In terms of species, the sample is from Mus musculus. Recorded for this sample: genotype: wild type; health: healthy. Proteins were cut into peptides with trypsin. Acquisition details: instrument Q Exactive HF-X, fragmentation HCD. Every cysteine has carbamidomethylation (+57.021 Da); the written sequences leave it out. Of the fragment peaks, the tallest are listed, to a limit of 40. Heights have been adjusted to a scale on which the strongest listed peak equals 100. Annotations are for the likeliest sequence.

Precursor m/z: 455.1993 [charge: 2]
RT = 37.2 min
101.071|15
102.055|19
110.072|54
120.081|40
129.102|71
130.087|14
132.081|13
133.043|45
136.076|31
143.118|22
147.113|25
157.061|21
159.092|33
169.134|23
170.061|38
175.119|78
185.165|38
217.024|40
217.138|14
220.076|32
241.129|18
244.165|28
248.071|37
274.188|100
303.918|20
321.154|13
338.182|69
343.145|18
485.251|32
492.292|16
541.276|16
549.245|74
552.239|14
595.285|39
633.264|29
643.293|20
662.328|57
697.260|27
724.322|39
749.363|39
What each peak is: y2 (274.188), y1 (175.119), y4 (549.245), y5 (662.328), a1 (133.043), y6 (749.363), b2 (248.071), a2 (220.076), b3-H2O (343.145)
Assignment: CSICDVR - 99%
Modified residues: only the fixed ones | Chemical formula: C34H60N12O13S2 | Calculated monoisotopic mass: 908.3844 Da | Bond coverage: 5 of 6 | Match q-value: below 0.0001 | Protein: RING1 and YY1-binding protein (Rybp, Q8CCI5) | Residues: 41-47 | Order taken from the database: C4-D5